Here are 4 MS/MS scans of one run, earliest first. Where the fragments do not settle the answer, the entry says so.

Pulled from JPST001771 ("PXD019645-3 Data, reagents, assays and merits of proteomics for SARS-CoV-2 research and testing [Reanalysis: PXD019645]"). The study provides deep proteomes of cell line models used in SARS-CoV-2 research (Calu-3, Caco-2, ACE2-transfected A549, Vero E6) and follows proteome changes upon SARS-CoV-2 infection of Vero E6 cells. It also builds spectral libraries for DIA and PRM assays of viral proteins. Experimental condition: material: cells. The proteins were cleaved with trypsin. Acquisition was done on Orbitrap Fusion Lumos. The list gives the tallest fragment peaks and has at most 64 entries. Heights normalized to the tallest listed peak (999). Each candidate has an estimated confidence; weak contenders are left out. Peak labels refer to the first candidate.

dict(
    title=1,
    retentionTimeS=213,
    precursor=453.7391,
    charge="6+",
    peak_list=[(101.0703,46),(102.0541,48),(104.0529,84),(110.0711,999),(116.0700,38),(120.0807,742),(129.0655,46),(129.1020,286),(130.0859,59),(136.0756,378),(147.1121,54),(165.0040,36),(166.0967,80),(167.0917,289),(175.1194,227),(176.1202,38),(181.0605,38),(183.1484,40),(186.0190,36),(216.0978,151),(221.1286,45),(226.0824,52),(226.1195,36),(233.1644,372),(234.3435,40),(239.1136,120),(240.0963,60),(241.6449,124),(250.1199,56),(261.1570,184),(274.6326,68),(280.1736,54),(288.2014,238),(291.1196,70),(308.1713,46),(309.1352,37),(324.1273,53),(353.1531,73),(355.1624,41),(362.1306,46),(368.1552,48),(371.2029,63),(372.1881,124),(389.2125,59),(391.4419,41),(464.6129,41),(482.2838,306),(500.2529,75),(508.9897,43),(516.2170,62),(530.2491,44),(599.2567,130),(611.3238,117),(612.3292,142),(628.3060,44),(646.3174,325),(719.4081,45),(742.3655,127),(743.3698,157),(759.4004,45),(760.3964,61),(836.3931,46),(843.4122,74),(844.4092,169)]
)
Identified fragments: no ion series assigned
Best hit: none found

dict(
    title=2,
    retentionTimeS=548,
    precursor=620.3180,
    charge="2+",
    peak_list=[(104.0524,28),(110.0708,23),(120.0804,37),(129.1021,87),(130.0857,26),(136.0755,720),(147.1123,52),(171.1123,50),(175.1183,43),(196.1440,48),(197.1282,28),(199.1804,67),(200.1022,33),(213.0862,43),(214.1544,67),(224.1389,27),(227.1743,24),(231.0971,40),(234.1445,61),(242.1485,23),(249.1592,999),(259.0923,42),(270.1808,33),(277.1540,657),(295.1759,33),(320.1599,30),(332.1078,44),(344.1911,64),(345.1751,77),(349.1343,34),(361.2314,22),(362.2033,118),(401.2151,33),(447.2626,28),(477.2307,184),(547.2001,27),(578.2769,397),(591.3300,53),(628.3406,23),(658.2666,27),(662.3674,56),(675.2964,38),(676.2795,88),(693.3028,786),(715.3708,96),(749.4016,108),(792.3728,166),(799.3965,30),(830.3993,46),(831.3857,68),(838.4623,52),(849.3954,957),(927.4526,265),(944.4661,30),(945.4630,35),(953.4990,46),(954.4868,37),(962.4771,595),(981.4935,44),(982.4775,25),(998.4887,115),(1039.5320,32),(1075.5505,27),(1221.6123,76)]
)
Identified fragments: no ion series assigned
Best hit: unidentified

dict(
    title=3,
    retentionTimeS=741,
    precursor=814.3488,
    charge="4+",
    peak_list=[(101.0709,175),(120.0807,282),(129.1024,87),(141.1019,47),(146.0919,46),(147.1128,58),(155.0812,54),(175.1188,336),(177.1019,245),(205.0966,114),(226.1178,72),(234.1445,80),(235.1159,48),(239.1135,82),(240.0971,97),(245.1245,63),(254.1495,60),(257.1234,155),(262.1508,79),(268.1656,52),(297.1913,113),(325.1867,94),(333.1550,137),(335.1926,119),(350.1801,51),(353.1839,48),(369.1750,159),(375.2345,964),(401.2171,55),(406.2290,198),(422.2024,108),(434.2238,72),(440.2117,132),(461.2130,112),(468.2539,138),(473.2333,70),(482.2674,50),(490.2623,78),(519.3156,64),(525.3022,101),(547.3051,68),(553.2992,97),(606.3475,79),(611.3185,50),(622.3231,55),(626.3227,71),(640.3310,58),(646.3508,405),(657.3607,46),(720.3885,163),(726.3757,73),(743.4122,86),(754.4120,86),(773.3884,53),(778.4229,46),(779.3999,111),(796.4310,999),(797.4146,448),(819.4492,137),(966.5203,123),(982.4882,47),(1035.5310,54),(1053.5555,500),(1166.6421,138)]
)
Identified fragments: no ion series assigned
Best hit: none found

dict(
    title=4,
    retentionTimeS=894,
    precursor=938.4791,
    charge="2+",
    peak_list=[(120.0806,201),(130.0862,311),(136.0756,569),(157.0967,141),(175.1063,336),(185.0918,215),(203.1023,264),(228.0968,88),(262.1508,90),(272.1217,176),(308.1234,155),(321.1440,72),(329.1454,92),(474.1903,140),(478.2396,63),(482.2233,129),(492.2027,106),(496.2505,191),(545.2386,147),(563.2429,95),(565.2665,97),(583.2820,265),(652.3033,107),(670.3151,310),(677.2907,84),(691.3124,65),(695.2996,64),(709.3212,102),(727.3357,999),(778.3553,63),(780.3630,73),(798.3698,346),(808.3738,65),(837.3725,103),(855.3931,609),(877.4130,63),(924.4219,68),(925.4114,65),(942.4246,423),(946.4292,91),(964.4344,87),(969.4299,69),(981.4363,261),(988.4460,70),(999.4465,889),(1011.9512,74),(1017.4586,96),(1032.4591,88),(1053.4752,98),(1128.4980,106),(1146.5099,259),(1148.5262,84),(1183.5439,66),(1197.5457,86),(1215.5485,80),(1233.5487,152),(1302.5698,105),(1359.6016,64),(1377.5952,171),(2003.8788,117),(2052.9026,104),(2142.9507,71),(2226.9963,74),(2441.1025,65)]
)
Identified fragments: no ion series assigned
Best hit: not identified